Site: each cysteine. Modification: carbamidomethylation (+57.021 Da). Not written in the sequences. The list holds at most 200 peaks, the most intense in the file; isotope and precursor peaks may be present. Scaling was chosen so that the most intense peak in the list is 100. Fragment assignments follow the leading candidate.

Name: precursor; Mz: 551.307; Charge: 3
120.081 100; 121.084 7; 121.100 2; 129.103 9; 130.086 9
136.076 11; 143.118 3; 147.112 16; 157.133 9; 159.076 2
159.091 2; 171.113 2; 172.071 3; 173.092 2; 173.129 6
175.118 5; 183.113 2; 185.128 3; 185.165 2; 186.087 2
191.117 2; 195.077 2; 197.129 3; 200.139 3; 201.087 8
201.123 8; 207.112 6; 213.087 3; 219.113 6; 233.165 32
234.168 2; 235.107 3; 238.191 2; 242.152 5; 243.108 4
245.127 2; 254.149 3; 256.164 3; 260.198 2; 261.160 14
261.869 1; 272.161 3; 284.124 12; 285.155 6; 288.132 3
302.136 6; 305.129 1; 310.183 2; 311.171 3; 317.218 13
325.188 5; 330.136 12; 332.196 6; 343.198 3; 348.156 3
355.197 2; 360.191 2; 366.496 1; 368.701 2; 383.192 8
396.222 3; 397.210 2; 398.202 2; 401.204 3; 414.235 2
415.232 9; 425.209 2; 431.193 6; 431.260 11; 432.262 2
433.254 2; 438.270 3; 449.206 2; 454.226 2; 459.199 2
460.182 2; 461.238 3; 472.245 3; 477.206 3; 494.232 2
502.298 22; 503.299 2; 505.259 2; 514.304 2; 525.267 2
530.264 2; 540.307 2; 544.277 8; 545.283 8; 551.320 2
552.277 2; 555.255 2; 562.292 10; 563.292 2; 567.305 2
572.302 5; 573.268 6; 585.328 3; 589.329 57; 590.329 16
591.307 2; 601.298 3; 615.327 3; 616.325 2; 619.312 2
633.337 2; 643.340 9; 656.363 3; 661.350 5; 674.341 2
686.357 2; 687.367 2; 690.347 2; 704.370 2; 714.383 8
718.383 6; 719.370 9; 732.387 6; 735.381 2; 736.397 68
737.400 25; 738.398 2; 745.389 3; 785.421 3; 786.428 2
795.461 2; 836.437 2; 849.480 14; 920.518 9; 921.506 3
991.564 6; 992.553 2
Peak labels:
- 147.11: y1
- 260.20: y2
- 317.22: y3
- 431.26: y4
- 502.30: y5
- 589.33: y6
- 736.40: y7
- 368.70: y7²⁺
- 849.48: y8
- 920.52: y9
- 991.56: y10
- 261.16: b2
- 332.20: b3
- 461.24: b4
- 562.29: b5
- 661.35: b6
- 732.39: b7
- 129.10: y1-H2O
- 130.09: y1-NH3
- 414.24: y4-NH3
- 572.30: y6-NH3
- 718.38: y7-H2O
- 719.37: y7-NH3
- 360.19: y7-NH3²⁺
- 687.37: y14-H2O²⁺
- 544.28: b5-H2O
- 643.34: b6-H2O
- 714.38: b7-H2O
- 785.42: b8-H2O
- 233.17: a2
- 143.12: int(VA-CO)
- 157.13: int(AI-CO)
- 159.08: int(SA)
- 171.11: int(VA)
- 172.07: int(NG)
- 173.09: int(AE-CO)
- 173.13: int(TV-CO)
- 183.11: int(TV-H2O)
- 185.13: int(AI)
- 186.09: int(AN)
- 191.12: int(FA-CO)
- 201.09: int(AE)
- 201.12: int(TV)
- 207.11: int(FS-CO)
- 219.11: int(FA)
- 235.11: int(FS)
- 243.11: int(ANG)
- 254.15: int(TVA-H2O)
- 256.16: int(AAI)
- 272.16: int(TVA)
- 284.12: int(AET-H2O)
- 285.16: int(NGI)
- 302.14: int(AET)
- 343.20: int(TVAA)
- 348.16: int(FAE)
- 401.20: int(AETV)
- 120.08: imm. F
- 121.08: imm. F 13C
- 234.17: a2 13C
- 432.26: y4 13C
- 503.30: y5 13C
- 563.29: b5 13C
- 590.33: y6 13C
- 737.40: y7 13C
- 738.40: y7 13C2
- 786.43: b8-H2O 13C
Ranked matches:
1. LFAETVAAIFSANGIK: 99%
Mods: none
Chemical formula: C77H122N18O22
Monoisotopic mass: 1650.8981 Da
Explained intensity: 76%
Bond coverage: 14 of 15
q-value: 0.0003
Observed mass: 1650.899 Da

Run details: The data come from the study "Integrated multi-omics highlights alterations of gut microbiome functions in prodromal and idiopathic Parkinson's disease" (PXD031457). Sample details: organism: human gut metagenome; material: feces. Digestion was done with trypsin. Spectra were acquired on Q Exactive HF.